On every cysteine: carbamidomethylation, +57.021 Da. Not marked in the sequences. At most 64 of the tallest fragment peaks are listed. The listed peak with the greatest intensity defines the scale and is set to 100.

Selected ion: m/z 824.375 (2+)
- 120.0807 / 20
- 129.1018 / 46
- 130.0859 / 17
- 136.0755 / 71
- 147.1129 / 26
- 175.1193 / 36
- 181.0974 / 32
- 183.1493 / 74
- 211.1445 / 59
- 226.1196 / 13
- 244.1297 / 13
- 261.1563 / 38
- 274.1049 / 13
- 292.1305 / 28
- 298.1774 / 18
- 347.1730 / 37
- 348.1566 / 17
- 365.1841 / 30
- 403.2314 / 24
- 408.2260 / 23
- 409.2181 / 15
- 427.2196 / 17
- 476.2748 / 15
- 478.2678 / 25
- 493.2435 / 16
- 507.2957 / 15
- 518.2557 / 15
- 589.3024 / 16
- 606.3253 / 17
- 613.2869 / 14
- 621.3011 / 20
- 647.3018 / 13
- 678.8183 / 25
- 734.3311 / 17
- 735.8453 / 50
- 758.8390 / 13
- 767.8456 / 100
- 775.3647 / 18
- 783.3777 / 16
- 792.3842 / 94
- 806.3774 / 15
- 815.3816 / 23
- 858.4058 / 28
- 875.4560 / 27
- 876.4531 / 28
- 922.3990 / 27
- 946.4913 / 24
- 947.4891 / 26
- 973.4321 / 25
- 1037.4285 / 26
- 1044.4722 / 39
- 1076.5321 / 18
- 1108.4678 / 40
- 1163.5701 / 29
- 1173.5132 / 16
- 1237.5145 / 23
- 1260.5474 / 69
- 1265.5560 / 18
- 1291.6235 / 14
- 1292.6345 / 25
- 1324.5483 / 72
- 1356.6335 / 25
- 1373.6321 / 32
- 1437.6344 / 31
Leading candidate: IPLSEADM[Oxidation]QEDLDR (very likely)
Modified residues: oxidation on M8
Intensity explained: 53%
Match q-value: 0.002
Protein's organism: Pisum sativum
Residues whose order the peaks leave open: L12-D13
Peak labels: 767.8456 -> y13++; 792.3842 -> precursor-CH4SO++; 183.1493 -> a2; 1324.5483 -> y11; 1260.5474 -> y11-CH4SO; 211.1445 -> b2; 735.8453 -> y13-CH4SO++; 1108.4678 -> y9; 1044.4722 -> y9-CH4SO; 175.1193 -> y1; 1373.6321 -> y12-CH4SO; 1437.6344 -> y12; 858.4058 -> y7-CH4SO; 922.3990 -> y7; 1037.4285 -> y8; 973.4321 -> y8-CH4SO; 403.2314 -> y3; 815.3816 -> precursor-H2O++; 1237.5145 -> y10; 298.1774 -> internal-PLS; 775.3647 -> y6; 427.2196 -> internal-PLSE; 1173.5132 -> y10-CH4SO; 518.2557 -> y4; 613.2869 -> internal-PLSEAD; 758.8390 -> y13-H2O++; 647.3018 -> y5

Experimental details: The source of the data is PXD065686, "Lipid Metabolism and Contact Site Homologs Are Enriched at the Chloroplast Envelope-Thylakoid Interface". Origin (species): Lathyrus oleraceus. Recorded for this sample: material: chloroplast membrane fraction; extract: sucrose gradient membrane fraction, in-gel tryptic digest. Protease used: trypsin. Acquisition instrument: Orbitrap Eclipse.